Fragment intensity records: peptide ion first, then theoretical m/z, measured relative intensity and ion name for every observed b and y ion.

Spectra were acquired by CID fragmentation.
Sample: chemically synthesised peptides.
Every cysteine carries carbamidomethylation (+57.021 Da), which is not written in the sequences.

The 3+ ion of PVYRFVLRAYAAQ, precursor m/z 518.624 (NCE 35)
(218.114,2) (y2)|(381.719,1) (b6^2)|(446.256,3) (y8^2)|(551.830,1) (b9^2)|(633.361,7) (b10^2)|(668.880,45) (b11^2)|(679.352,7) (y6)|(704.398,100) (b12^2)|
(728.907,2) (y12^2)

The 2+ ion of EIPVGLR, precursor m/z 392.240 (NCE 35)
(175.119,8) (y1)|(243.134,20) (b2)|(271.176,100) (y5^2)|(288.203,2) (y2)|(345.224,18) (y3)|(444.293,2) (y4)|(541.346,48) (y5)

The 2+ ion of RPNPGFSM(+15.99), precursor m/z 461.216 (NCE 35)
(166.053,21) (y1)|(253.085,59) (y2)|(254.161,53) (b2)|(335.177,1) (b6^2)|(368.204,62) (b3)|(378.693,2) (b7^2)|(400.154,9) (y3)|(522.278,12) (b5)|
(554.228,61) (y5)|(668.271,33) (y6)|(669.347,100) (b6)|(756.379,50) (b7)

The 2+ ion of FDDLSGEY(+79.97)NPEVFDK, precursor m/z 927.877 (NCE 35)
(262.140,2) (y2)|(378.130,31) (b3)|(409.208,68) (y3)|(424.711,2) (y7^2)|(491.214,10) (b4)|(508.277,30) (y4)|(546.226,4) (y8^2)|(578.246,20) (b5)|
(610.747,3) (y9^2)|(635.267,3) (b6)|(637.319,2) (y5)|(639.258,2) (y10^2)|(682.774,11) (y11^2)|(734.372,87) (y6)|(739.316,20) (y12^2)|(764.310,19) (b7)|
(848.415,52) (y7)|(1007.339,15) (b8)|(1091.444,56) (y8)|(1121.382,48) (b9)|(1218.435,5) (b10)|(1220.487,18) (y9)|(1277.509,100) (y10)|(1347.478,23) (b11)|
(1364.541,64) (y11)|(1446.546,57) (b12)|(1477.625,8) (y12)|(1593.615,19) (b13)|(1708.641,11) (b14)

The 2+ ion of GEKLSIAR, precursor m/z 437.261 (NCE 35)
(175.119,6) (y1)|(187.071,3) (b2)|(246.156,5) (y2)|(258.145,2) (b5^2)|(280.182,1) (y5^2)|(315.166,6) (b3)|(344.229,61) (y6^2)|(359.240,10) (y3)|
(408.751,2) (y7^2)|(428.250,68) (b4)|(446.272,80) (y4)|(515.282,4) (b5)|(559.356,100) (y5)|(628.366,2) (b6)|(687.451,16) (y6)|(699.404,3) (b7)

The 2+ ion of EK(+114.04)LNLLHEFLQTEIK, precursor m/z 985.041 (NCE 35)
(372.188,12) (b2)|(389.239,6) (y3)|(439.753,4) (y7^2)|(481.775,5) (b7^2)|(485.272,14) (b3)|(490.287,29) (y4)|(572.803,4) (y9^2)|(599.315,8) (b4)|
(618.346,18) (y5)|(619.830,7) (b9^2)|(629.346,6) (y10^2)|(676.372,11) (b10^2)|(685.888,4) (y11^2)|(712.399,12) (b5)|(731.430,34) (y6)|(740.401,12) (b11^2)|
(742.909,10) (y12^2)|(790.925,28) (b12^2)|(799.451,24) (y13^2)|(825.483,25) (b6)|(855.446,48) (b13^2)|(878.498,44) (y7)|(911.989,58) (b14^2)|(920.520,40) (y14^2)|
(962.542,40) (b7)|(1007.541,42) (y8)|(1091.584,20) (b8)|(1144.600,100) (y9)|(1238.653,10) (b9)|(1257.684,42) (y10)|(1351.737,20) (b10)|(1370.768,19) (y11)|
(1479.795,18) (b11)|(1484.811,21) (y12)|(1580.843,8) (b12)|(1597.895,13) (y13)|(1709.886,12) (b13)|(1822.970,4) (b14)

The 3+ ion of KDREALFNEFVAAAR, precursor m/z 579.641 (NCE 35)
(175.119,3) (y1)|(244.129,6) (b2)|(246.156,4) (y2)|(300.659,2) (b5^2)|(317.193,15) (y3)|(357.201,6) (b6^2)|(388.230,73) (y4)|(400.230,2) (b3)|
(430.735,21) (b7^2)|(439.230,5) (y8^2)|(487.299,100) (y5)|(512.764,3) (y9^2)|(529.273,9) (b4)|(552.278,40) (b9^2)|(569.306,3) (y10^2)|(600.310,4) (b5)|
(604.825,2) (y11^2)|(625.812,32) (b10^2)|(634.367,77) (y6)|(669.346,2) (y12^2)|(675.346,48) (b11^2)|(710.865,16) (b12^2)|(713.394,11) (b6)|(746.383,8) (b13^2)|
(747.397,23) (y13^2)|(763.410,25) (y7)|(781.902,5) (b14^2)|(804.910,10) (y14^2)|(860.462,18) (b7)|(877.453,16) (y8)|(974.505,5) (b8)|(1024.521,3) (y9)|
(1103.548,4) (b9)